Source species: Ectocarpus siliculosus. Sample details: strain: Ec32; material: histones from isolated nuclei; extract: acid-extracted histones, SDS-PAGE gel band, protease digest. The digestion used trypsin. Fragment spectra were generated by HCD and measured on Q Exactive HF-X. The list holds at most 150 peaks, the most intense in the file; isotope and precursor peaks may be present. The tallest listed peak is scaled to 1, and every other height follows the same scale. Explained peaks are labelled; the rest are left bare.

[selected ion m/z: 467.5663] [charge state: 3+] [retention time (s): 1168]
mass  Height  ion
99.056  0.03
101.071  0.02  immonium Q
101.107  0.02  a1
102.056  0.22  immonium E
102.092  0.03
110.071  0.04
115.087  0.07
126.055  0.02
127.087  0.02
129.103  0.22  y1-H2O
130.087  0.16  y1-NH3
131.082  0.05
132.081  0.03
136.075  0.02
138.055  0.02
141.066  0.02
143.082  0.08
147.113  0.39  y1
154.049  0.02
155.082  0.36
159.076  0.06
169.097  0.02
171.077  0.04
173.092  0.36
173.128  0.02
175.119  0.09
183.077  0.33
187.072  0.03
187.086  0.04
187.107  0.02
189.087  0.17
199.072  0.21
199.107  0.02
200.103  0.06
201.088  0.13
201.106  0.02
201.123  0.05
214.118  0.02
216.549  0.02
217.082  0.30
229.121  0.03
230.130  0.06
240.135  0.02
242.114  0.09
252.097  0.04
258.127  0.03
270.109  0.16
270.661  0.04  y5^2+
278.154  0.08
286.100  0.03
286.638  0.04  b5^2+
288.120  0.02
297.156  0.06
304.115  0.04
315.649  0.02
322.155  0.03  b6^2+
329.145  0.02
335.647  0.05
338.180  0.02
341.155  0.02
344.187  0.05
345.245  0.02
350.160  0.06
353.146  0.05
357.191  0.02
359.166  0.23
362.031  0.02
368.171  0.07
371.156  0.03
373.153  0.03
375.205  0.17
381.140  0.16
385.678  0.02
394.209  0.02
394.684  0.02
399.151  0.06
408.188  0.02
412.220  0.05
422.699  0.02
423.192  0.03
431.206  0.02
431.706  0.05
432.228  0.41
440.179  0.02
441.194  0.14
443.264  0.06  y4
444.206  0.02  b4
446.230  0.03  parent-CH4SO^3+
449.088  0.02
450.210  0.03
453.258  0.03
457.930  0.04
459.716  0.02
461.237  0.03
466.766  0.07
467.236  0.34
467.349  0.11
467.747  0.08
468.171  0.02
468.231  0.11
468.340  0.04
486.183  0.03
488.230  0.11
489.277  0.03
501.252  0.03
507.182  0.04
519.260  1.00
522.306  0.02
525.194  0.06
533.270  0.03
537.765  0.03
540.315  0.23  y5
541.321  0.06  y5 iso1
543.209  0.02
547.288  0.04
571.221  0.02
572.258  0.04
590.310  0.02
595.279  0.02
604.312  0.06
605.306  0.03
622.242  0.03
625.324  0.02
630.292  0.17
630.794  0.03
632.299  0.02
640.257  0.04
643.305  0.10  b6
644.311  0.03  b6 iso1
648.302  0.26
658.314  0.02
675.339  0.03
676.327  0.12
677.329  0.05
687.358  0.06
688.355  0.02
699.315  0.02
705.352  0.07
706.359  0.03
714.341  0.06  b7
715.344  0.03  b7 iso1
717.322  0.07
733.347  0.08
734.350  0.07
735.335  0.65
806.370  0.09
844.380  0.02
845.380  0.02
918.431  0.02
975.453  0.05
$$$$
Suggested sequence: KDEAQAAM(ox)PPAQK
ID confidence: probable, 90%
Mods: oxidation on M8
Precursor error: +0.4 ppm
Intensity explained: 15%
Bonds covered: 7 of 12
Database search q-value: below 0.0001
Source protein: Uncharacterized protein (Esi_0031_0075, D8LKW1)
Neutral mass: 1399.677 Da
Order not shown by the fragments: K1-A4, P10-Q12
Probably mixed in: EASESGPMK, charge 2, m/z 468.21; its peaks: b2 (201.088), y2 (278.154), b3 (288.120), y3 (375.205), y4 (432.228), y5 (519.260), y6 (648.302), y7 (735.335), y8 (806.370)